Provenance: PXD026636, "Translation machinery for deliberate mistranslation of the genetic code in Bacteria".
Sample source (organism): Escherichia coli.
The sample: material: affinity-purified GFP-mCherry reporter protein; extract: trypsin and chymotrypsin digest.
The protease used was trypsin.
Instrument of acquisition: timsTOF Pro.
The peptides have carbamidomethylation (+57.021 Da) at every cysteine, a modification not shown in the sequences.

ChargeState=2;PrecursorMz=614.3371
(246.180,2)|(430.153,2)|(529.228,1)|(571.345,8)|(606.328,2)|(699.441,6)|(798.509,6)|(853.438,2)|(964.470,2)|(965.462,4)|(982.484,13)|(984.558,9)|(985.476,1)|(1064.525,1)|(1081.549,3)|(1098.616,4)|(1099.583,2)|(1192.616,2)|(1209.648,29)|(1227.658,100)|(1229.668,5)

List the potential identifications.
1) ENGEVKPLDVK (prob. 0.99)

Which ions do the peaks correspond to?
m/z 246.18: y2
m/z 430.15: b4
m/z 529.23: b5
m/z 571.35: y5
m/z 699.44: y6
m/z 798.51: y7
m/z 964.47: b9-H2O
m/z 965.46: b9-NH3
m/z 982.48: b9
m/z 984.56: y9
m/z 1064.53: b10-NH3
m/z 1081.55: b10
m/z 1098.62: y10
m/z 1227.66: prec

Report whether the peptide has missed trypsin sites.
None were missed.

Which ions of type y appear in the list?
y2, y5, y6, y7, y9 and y10.

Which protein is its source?
Co-chaperonin GroES (groES, P0A6G1), residues 50 to 60.